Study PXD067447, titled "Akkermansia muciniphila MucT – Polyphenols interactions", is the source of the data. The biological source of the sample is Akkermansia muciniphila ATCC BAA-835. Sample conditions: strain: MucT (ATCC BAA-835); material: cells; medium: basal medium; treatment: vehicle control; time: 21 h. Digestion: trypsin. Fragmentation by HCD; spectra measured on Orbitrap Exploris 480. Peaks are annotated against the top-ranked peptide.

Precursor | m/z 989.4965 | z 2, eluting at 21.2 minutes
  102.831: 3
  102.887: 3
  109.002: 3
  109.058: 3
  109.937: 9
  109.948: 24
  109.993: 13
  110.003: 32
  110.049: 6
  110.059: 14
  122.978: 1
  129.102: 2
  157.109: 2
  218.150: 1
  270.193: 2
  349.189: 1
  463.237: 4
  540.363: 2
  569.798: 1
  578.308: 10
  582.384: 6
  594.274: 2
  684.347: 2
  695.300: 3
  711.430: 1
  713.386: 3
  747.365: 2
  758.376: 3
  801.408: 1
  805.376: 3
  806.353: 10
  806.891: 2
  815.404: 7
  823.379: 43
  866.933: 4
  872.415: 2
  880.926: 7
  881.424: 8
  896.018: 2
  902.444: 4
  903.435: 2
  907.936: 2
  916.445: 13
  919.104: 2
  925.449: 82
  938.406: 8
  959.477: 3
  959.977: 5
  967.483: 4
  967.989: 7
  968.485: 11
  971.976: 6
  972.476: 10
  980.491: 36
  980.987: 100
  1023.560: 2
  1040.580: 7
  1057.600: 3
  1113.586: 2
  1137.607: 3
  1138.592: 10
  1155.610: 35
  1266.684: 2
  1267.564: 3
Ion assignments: {"218.15": "y2", "349.19": "y3", "463.24": "y4", "594.27": "y5", "823.38": "y7", "938.41": "y8", "1267.56": "y11", "270.19": "b2", "582.38": "b5", "711.43": "b6", "1040.58": "b9", "1155.61": "b10", "578.31": "b10^2", "758.38": "b13^2", "815.40": "b14^2", "880.93": "b15^2", "916.45": "b16^2", "129.10": "y1-H2O", "805.38": "y7-H2O", "806.35": "y7-NH3", "902.44": "y16-H2O^2", "1023.56": "b9-NH3", "1137.61": "b10-H2O", "1138.59": "b10-NH3", "569.80": "b10-NH3^2", "684.35": "b12-NH3^2", "806.89": "b14-NH3^2", "872.42": "b15-NH3^2", "907.94": "b16-NH3^2", "980.49": "parent-H2O^2", "980.99": "parent-NH3^2", "881.42": "b15^2 isotope"}
Candidate sequences:
* RLGVRESLEDQTMNMAK | confident
Calculated mass: 1976.9772 Da
Intensity explained: 56%
Backbone bonds with an ion: 10 of 16
Protein match: L-fucose isomerase (fucI, B2UN39)
Species: Akkermansia muciniphila
Observed mass: 1976.978 Da
Order taken from the database: R1-L2, G3-R5, S7-E9, Q11-T12